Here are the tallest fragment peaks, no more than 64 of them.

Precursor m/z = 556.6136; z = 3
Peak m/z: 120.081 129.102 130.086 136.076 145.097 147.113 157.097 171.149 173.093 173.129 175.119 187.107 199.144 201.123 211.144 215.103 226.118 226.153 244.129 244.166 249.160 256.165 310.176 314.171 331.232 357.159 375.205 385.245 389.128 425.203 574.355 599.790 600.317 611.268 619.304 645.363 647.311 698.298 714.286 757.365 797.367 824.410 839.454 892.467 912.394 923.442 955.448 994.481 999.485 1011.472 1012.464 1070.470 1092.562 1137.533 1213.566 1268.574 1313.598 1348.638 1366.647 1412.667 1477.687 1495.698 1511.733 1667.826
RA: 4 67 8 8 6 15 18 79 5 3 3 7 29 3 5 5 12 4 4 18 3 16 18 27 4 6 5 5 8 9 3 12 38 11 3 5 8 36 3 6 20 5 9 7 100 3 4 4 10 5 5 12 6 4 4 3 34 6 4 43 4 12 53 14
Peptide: GVVVDKDMSHPQMPK (0.99)
Molecular formula: C71H118N20O22S2
Calculated mass: 1666.8171 Da
Mass error: +1.1 ppm
Explained intensity: 45%
Bond coverage: 11 of 14
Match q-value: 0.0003
Neutral mass: 1666.819 Da
Residues the ladder does not order: G1-V2, S9-H10, P11-Q12
Assignments:
  129.102 a2
  130.086 y1-NH3
  147.113 y1
  157.097 b2
  226.153 y2-H2O
  244.166 y2
  256.165 b3
  314.171 internal VVD
  357.159 internal PQM
  375.205 y3
  599.790 y10^2
  600.317 y5
  647.311 b12^2
  824.410 y7
  955.448 y8
  1070.470 y9
  1313.598 y11
  1412.667 y12
  1511.733 y13
  1667.826 precursor

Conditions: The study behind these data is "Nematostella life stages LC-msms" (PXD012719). The sample under study is from Nematostella vectensis. Protease used: trypsin. Source instrument: Q Exactive. Peaks come from MaxQuant's processed lists, in which most multiply charged fragments are given as 1+.